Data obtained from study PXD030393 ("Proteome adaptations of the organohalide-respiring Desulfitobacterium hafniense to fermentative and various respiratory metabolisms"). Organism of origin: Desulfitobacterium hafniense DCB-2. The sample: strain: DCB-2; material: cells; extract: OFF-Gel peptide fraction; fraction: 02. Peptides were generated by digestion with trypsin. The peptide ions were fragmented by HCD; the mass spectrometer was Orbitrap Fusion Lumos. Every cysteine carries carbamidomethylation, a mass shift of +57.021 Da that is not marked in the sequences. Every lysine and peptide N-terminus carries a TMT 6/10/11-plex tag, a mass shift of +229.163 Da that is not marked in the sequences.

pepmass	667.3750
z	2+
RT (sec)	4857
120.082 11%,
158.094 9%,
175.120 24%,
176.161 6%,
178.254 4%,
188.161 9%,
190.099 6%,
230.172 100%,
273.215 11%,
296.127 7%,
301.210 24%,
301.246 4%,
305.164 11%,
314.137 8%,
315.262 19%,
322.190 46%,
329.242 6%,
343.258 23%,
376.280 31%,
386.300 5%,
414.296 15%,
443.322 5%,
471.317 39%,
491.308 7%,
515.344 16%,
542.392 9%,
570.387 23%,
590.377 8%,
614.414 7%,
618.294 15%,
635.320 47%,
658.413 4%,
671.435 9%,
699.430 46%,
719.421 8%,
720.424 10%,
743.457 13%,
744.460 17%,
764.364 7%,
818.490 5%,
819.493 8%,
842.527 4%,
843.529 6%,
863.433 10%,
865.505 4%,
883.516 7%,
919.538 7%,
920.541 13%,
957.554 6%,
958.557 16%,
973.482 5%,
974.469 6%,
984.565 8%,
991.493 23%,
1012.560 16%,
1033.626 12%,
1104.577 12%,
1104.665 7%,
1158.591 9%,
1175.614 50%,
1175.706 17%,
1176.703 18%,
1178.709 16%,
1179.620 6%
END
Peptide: IQVEPSEFR
Confidence: 99%
Not ruled out: none
Elemental formula: C57[13C]4H97N14[15N]O18 | Monoisotopic mass: 1332.7241 Da | Matched intensity: 56% | Cleavages seen: 7 of 8 | Organism: Desulfitobacterium hafniense | Residues the ladder does not order: P5-S6
Identified fragments:
y1	175.120
y2	322.190
y5	635.320
y6	764.364
y7	863.433
y8	991.493
b1	343.258
b2	471.317
b3	570.387
b4	699.430
b6	883.516
b7	1012.560
y1-17	158.094
y2-17	305.164
y5-17	618.294
y8-18	973.482
y8-17	974.469
b6-18	865.505
a1	315.262
a2	443.322
a3	542.392
a4	671.435
a7	984.565
internal EPS-18	296.127
internal EPS	314.137
imm F	120.082
whole tag	230.172